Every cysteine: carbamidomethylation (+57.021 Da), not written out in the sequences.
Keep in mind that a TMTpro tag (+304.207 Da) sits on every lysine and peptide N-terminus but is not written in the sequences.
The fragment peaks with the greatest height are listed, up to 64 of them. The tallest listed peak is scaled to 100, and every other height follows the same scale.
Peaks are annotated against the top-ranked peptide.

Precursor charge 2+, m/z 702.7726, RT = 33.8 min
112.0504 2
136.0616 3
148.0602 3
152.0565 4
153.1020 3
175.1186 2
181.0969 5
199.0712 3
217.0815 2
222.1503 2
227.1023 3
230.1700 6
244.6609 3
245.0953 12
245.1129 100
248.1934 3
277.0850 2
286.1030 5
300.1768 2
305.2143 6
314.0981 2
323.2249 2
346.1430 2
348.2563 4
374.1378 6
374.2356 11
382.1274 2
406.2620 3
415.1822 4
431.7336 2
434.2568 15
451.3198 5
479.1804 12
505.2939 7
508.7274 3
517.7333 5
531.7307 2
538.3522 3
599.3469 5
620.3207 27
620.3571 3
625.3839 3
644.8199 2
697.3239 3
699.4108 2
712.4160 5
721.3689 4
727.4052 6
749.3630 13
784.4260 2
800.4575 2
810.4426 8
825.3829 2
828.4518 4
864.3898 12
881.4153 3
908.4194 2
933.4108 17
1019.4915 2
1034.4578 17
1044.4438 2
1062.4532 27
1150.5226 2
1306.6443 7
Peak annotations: {"y2+": 245.1129, "b7-H3PO4+": 1062.4532, "b3+": 620.3207, "b6-H3PO4+": 933.4108, "b1+": 434.2568, "b4+": 749.3630, "b5+": 864.3898, "b2+": 505.2939, "cleaved tag": 305.2143, "a4+": 721.3689, "y2-H2O+": 227.1023, "y1+": 148.0602, "a1+": 406.2620}
Interpretation: EADEDS[Phospho]EPE
Estimated confidence: 0.99
Monoisotopic mass: 1403.5302 Da; Mass error: +0.3 ppm; Explained intensity: 54%; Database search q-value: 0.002; From protein: Ubiquitin carboxyl-terminal hydrolase 39 (Usp39, Q3TIX9); Residues: 76-84; Precursor neutral mass: 1403.531 Da

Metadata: Sample organism: Mus musculus. The sample: material: chondrocytes; extract: phosphopeptide enriched (Fe-NTA); fraction: 03. Protease used: trypsin. The mass spectrometer was Orbitrap Fusion Lumos.